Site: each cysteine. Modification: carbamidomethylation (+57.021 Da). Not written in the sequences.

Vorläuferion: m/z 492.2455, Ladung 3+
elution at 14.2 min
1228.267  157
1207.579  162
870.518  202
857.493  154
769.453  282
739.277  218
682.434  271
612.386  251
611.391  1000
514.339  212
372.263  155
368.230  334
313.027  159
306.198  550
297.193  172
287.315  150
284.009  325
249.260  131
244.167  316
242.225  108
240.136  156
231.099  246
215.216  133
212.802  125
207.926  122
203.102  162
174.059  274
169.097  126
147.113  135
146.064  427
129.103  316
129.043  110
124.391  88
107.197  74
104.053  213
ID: (ac)-MTENSTSAPAAKPK
Probability: 0.99
Lower-ranked matches: nothing close
Elemental formula: C61H103N17O23S; Calculated monoisotopic mass: 1473.7133 Da; Mass error: +0.9 ppm; Matched intensity: 69%; Backbone bonds with an ion: 9 of 13; Protein: Histone H1.0 (H1-0, P07305); Taxon: Homo sapiens; Neutral mass: 1473.715 Da
Annotated peaks:
1228.267  157 unknown
1207.579  162 unknown
870.518  202 y9
857.493  154 unknown
769.453  282 y8
739.277  218 unknown
682.434  271 y7
612.386  251 unknown
611.391  1000 y6
514.339  212 y5
372.263  155 y3
368.230  334 PAAK internal
313.027  159 unknown
306.198  550 y6++
297.193  172 AKP internal
287.315  150 unknown
284.009  325 unknown
249.260  131 unknown
244.167  316 y2
242.225  108 unknown
240.136  156 APA internal
231.099  246 TE internal
215.216  133 unknown
212.802  125 unknown
207.926  122 unknown
203.102  162 TE-CO internal
174.059  274 b1
169.097  126 AP internal
147.113  135 y1
146.064  427 a1
129.103  316 y1-H2O
129.043  110 unknown
124.391  88 unknown
107.197  74 unknown
104.053  213 imm. M

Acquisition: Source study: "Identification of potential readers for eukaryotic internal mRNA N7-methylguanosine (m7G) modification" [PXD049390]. The sample material stems from Homo sapiens. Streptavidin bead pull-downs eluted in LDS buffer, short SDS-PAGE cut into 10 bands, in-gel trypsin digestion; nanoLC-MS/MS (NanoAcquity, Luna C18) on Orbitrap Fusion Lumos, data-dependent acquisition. Recorded for this sample: strain: HepG2; material: cell lysate; extract: biotinylated RNA probe streptavidin pull-down; fraction: gel band 05. For digestion, trypsin was used. Tandem mass spectra were obtained on Orbitrap Fusion Lumos.